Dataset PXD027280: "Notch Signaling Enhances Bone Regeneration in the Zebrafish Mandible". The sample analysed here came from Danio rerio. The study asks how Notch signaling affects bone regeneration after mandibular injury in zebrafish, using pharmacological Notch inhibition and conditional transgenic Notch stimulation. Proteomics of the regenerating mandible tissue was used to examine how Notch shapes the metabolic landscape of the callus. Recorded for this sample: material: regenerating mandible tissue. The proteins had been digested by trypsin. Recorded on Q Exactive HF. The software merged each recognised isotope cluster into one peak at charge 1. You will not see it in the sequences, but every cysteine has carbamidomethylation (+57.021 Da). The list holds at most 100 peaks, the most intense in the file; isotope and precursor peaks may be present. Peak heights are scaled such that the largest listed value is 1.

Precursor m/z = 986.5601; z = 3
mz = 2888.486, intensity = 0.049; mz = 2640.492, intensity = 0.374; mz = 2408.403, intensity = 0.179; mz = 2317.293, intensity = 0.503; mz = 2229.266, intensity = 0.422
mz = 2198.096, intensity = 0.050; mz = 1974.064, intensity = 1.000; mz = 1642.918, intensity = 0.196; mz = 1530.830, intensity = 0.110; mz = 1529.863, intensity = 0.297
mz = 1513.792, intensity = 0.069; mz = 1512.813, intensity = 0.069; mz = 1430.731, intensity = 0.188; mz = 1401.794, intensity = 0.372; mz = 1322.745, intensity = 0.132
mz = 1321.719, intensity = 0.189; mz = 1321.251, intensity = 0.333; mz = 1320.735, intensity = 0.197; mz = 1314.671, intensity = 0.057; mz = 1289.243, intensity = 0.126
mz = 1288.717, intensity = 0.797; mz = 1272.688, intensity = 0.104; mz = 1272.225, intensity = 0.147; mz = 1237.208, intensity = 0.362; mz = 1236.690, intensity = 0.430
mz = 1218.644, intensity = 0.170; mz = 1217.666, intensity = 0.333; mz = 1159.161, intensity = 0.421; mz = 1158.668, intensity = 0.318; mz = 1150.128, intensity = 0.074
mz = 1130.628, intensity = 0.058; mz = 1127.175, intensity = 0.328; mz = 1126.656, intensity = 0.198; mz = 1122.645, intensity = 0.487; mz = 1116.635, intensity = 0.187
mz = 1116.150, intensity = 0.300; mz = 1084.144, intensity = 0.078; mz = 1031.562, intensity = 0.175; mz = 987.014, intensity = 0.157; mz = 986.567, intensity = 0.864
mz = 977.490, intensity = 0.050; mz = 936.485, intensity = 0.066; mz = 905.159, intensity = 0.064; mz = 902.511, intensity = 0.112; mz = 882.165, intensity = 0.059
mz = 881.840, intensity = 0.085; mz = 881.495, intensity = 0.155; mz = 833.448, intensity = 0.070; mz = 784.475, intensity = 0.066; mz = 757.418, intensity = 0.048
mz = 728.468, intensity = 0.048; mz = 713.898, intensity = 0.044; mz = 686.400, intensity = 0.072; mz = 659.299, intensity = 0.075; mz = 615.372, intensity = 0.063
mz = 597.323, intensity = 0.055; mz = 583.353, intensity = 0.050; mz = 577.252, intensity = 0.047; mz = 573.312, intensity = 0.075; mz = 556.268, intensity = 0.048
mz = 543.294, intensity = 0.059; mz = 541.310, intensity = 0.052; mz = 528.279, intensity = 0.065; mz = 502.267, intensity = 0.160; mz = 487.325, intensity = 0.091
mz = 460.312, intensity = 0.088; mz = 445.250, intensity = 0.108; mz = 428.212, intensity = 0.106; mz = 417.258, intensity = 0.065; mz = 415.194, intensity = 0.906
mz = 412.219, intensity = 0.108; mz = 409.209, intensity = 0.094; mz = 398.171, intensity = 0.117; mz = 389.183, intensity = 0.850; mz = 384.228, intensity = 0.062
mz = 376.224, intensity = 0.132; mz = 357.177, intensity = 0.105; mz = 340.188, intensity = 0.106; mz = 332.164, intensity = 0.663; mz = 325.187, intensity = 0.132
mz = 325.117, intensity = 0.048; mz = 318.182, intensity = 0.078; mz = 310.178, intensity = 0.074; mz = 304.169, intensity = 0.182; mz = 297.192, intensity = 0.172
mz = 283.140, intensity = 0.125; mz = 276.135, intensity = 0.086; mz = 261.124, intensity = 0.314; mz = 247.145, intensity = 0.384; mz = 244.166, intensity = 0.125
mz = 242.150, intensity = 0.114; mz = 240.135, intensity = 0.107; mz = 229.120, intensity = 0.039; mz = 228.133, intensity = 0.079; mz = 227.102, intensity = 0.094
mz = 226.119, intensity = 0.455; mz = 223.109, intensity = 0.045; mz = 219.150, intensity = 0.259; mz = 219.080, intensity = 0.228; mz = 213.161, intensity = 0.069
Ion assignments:
487.325,y4
244.166,y4++
728.468,y6
2229.266,y19
1158.668,y20++
1272.225,y23++
2640.492,y24
247.145,b2
318.182,b3
543.294,b6
1126.656,y20-CH4SO++
2408.403,y22-CH4SO
219.150,a2
986.567,precursor+++
1159.161,y20++ isotope
Proposed sequence: VFAPAGVSPTVM[Oxidation]NLYRGILNILQLNLK, probable
Molecular formula: C136H225N35O36S
Theoretical neutral mass: 2956.6572 Da
Mass error: +0.4 ppm
Share of listed intensity explained: 20%
Bond coverage: 8 of 26
Order not shown by the fragments: V1-F2, A5-G6, P9-I21, L22-Q23, L24-K27